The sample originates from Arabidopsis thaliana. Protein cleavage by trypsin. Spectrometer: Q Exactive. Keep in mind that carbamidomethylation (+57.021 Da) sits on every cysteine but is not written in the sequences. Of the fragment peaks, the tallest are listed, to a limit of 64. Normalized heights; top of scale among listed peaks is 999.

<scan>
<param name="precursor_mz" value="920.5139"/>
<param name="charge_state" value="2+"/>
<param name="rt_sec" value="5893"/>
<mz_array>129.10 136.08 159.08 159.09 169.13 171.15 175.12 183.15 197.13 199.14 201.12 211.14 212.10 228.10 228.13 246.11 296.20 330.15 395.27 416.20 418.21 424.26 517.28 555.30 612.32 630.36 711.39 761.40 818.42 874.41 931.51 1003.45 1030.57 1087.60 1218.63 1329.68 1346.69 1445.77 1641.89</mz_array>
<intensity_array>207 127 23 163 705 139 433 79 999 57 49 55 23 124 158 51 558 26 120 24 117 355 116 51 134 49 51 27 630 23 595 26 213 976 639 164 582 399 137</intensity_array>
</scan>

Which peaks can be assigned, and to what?
197.13 -> int VP, 1087.60 -> y11, 169.13 -> int VP-28, 1218.63 -> y12, 818.42 -> y8, 931.51 -> y9, 1346.69 -> y13, 296.20 -> b3, 175.12 -> y1, 1445.77 -> y14, 424.26 -> int PVVQ, 1030.57 -> y10, 228.13 -> int VQ, 171.15 -> a2, 1641.89 -> y16, 612.32 -> int PVVQMG, 395.27 -> b4, 418.21 -> y4, 517.28 -> y5, 199.14 -> b2, 555.30 -> int PVVQM, 630.36 -> y6, 761.40 -> y7, 416.20 -> int VQMG

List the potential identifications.
VVPVVQMGVIGMIVAGDR
Chance of being right: 0.99
Other candidates: n/a

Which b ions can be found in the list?
b2, b3 and b4.

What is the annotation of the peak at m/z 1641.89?
Ion y16 is the peak at m/z 1641.89: the last 16 residues (PVVQMGVIGMIVAGDR), charge 1+.

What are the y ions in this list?
y1, y4, y5, y6, y7, y8, y9, y10, y11, y12, y13, y14 and y16.